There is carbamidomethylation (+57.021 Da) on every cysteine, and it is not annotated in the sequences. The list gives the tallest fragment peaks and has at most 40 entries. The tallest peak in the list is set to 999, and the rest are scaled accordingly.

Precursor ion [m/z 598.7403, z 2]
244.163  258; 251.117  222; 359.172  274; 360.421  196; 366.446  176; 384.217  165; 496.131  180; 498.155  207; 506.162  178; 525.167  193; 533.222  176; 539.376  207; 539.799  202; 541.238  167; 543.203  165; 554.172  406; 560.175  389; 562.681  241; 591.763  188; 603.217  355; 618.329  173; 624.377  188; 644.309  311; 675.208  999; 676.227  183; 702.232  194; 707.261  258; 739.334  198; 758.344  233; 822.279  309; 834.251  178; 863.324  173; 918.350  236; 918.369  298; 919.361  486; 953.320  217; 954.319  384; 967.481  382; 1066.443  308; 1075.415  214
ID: MFCDFHDPK
Estimated confidence: 0.99
Mods: only the fixed ones
Error: -10.9 ppm
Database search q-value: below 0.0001
Measured neutral mass: 1195.466 Da
Termini: one end was not made by the enzyme
Matched peaks:
y2: 244.163
a2: 251.117
y8 2+: 533.222
b4: 554.172
y6: 758.344
y7: 918.369
b7: 953.320

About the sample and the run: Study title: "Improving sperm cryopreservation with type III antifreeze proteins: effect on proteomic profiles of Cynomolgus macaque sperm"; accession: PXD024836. The sample: organism: Macaca fascicularis; material: sperm. Enzyme used for proteolysis: trypsin. Spectrometer: timsTOF Pro.